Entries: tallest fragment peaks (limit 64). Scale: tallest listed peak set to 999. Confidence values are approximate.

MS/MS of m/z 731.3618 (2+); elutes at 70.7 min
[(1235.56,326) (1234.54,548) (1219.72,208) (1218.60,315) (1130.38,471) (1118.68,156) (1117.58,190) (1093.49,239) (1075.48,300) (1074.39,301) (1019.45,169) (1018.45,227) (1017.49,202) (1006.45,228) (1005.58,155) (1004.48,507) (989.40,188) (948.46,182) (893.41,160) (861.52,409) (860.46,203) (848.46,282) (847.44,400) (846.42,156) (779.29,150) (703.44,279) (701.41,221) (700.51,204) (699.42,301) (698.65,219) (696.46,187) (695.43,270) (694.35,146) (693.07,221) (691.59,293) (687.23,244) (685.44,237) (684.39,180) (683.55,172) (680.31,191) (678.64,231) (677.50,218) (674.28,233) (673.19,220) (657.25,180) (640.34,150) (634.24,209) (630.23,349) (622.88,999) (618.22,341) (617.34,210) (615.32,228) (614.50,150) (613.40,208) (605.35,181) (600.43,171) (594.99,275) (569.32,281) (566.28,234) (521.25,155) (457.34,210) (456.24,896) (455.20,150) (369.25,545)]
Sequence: VQC(+57.02)NLDYISPPR (high)
Modifications: carbamidomethylation on C3
Elemental formula: C63H100N18O20S
Matched intensity: 30%
Taxon: Drosophila melanogaster
Residues the ladder does not order: V1-Q2, N4-L5, D6-Y7, P10-R12
Matched peaks: 369.25 y3; 456.24 y4; 457.34 y4 iso1; 569.32 y5; 615.32 b5; 618.22 y10^2; 847.44 y7; 848.46 y7 iso1; 893.41 b7; 989.40 b8-NH3; 1006.45 b8; 1074.39 y9; 1093.49 b9; 1234.54 y10; 1235.56 y10 iso1

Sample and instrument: Species of origin: Drosophila melanogaster. Conditions of this sample: material: whole larvae; genotype: act-Gal4, Gal80ts > UAS-Ihog-RFP; treatment: RFP-Trap pull-down of Ihog-RFP; time: 18 h transgene expression; extract: RFP-Trap immunoprecipitate. The protease here was trypsin. Spectra were acquired by CID fragmentation; the instrument was LTQ Orbitrap Velos. Expect fragment mass errors of up to 0.5 m/z.